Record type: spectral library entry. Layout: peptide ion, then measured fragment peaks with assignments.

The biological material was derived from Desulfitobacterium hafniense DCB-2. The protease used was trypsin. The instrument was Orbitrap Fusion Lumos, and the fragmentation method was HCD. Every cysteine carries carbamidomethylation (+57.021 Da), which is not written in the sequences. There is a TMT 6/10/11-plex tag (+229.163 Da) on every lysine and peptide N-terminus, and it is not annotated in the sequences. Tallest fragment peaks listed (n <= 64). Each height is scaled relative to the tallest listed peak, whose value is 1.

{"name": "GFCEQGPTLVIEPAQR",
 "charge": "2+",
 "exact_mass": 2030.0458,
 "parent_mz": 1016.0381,
 "ms2": [[158.094, 0.052, "y1-NH3"], [169.099, 0.044, "int. PA"], [175.120, 0.327, "y1"], [181.099, 0.046], [200.105, 0.053, "int. AQ"], [230.172, 0.339, "whole tag"], [238.121, 0.067], [259.199, 0.087, "a1"], [268.143, 0.064], [269.127, 0.055], [286.153, 0.123, "y2-NH3"], [287.194, 0.243, "b1"], [297.158, 0.138, "int. PAQ"], [303.180, 0.058, "y2"], [357.191, 0.060, "y3-NH3"], [406.269, 0.210, "a2"], [411.239, 0.043], [434.264, 0.200, "b2"], [437.218, 0.055], [454.245, 0.283, "y4-NH3"], [471.271, 1.000, "y4"], [566.301, 0.172, "a3"], [594.296, 0.199, "b3"], [600.315, 0.096, "y5"], [695.345, 0.219, "a4"], [713.400, 0.111, "y6"], [723.340, 0.302, "b4"], [740.366, 0.099], [812.469, 0.096, "y7"], [823.404, 0.150, "a5"], [851.399, 0.324, "b5"], [908.421, 0.260, "b6"], [925.554, 0.051, "y8"], [926.557, 0.053, "y8+i"], [1008.028, 0.066], [1062.497, 0.060], [1078.527, 0.064, "a8"], [1079.530, 0.070, "a8+i"], [1088.512, 0.088, "b8-H2O"], [1089.513, 0.108, "b8-H2O+i"], [1106.523, 0.157, "b8"], [1107.526, 0.173, "b8+i"], [1123.655, 0.107, "y10"], [1124.659, 0.144, "y10+i"], [1180.677, 0.177, "y11"], [1181.680, 0.266], [1191.612, 0.088, "a9"], [1192.616, 0.116, "a9+i"], [1202.596, 0.076], [1219.607, 0.149, "b9"], [1220.610, 0.203, "b9+i"], [1291.707, 0.076, "y12-NH3"], [1292.713, 0.089, "y12-NH3+i"], [1308.736, 0.074, "y12"], [1309.739, 0.141], [1318.677, 0.111, "b10"], [1319.680, 0.183], [1432.764, 0.075], [1438.781, 0.083], [1561.807, 0.069], [1598.813, 0.080], [1802.904, 0.053], [1873.940, 0.141], [1876.950, 0.123]]}
Probability: 99%